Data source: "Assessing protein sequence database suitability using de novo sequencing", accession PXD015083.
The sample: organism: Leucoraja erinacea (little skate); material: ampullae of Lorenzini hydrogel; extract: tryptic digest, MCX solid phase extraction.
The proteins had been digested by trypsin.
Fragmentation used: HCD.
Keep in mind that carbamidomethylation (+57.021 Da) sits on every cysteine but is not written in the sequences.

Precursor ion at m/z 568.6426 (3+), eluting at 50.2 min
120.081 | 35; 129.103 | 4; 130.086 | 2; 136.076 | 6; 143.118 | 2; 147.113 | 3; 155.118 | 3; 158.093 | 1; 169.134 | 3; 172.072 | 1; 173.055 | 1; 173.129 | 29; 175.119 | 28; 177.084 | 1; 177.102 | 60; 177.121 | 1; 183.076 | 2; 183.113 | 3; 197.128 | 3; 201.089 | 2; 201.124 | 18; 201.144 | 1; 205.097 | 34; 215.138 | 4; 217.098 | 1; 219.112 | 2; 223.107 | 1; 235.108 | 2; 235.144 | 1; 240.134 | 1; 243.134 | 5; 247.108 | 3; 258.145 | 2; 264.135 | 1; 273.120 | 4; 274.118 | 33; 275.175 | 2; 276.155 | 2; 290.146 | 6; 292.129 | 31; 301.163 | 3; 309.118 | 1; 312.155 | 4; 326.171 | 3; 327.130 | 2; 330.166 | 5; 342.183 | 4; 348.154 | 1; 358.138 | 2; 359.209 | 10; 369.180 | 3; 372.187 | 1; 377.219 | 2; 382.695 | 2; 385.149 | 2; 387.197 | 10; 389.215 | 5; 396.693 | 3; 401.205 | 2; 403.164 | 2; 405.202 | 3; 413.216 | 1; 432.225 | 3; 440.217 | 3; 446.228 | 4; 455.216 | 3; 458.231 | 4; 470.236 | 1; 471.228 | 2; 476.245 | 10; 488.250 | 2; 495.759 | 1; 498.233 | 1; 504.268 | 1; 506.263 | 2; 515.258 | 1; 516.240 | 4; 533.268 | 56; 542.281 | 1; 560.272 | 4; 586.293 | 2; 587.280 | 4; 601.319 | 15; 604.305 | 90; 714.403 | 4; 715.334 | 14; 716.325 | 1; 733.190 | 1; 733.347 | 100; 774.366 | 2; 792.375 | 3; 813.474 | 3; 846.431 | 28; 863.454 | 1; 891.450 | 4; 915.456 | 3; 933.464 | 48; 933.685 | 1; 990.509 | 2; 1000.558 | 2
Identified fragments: y1 at 147.113, y2 at 276.155, y3 at 405.202, y4 at 504.268, y5 at 601.319, y5++ at 301.163, y6 at 714.403, y7 at 813.474, b5 at 542.281, b7 at 792.375, b7++ at 396.693, b8 at 891.450, b8++ at 446.228, b9 at 990.509, b9++ at 495.759, y1-H2O at 129.103, y1-NH3 at 130.086, y2-H2O at 258.145, b7-H2O at 774.366, a8 at 863.454, Imm-Y at 136.076
Proposed sequence: GPHHLSYVVLPVEEK
How sure: good
Mods: none; Formula: C79H122N20O22; Precursor error: +1.0 ppm; Intensity explained: 8%; Bond coverage: 9 of 14; Source protein: Haptoglobin (J7FHC4); Protein positions: 315-329; Observed mass: 1702.906 Da; Order not fixed by the main ion series: G1-L5, S6-Y7